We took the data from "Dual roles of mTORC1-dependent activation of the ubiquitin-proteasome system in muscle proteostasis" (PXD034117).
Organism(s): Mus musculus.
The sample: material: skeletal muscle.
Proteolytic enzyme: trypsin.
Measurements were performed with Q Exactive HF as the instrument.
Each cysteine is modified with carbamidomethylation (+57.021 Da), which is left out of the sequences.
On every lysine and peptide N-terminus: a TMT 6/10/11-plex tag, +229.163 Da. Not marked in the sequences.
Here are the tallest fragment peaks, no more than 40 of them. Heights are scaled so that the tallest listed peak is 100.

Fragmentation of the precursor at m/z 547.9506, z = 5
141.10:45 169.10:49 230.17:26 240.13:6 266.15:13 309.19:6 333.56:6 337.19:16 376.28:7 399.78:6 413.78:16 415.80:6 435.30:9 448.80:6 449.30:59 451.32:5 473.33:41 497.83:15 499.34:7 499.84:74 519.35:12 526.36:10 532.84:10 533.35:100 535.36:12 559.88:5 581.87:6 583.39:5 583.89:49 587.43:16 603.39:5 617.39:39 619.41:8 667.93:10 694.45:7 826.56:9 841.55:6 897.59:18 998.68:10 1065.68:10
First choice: KPAAAPAPAPAPAPAPAKPK
Confidence: 0.99
Modifications: only the fixed ones | Molecular formula: C117[13C]16H219N27[15N]4O29 | Mass error: +4.9 ppm | Cleavages seen: 16 of 19 | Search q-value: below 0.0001 | Protein match: Myosin light chain 1/3, skeletal muscle isoform (Myl1, P05977) | Residues: 9-28 | Taxon: Mus musculus | Precursor neutral mass: 2734.717 Da
Assigned peaks:
141.10 45 PA-28 internal
169.10 49 PA internal
230.17 26 tag ion
240.13 6 PAA internal
266.15 13 PAP internal
309.19 6 ?
333.56 6 y5^3
337.19 16 APAP internal
376.28 7 y1
399.78 6 ?
413.78 16 b4^2
415.80 6 y3^2
435.30 9 ?
448.80 6 ?
449.30 59 b5^2
451.32 5 y4^2
473.33 41 y2
497.83 15 b6^2
499.34 7 ?
499.84 74 y5^2
519.35 12 ?
526.36 10 PAK internal
532.84 10 ?
533.35 100 b7^2
535.36 12 y6^2
559.88 5 ?
581.87 6 b8^2
583.39 5 ?
583.89 49 y7^2
587.43 16 b1
603.39 5 ?
617.39 39 b9^2
619.41 8 y8^2
667.93 10 y9^2
694.45 7 PAPAK internal
826.56 9 b4
841.55 6 ?
897.59 18 b5
998.68 10 y5
1065.68 10 b7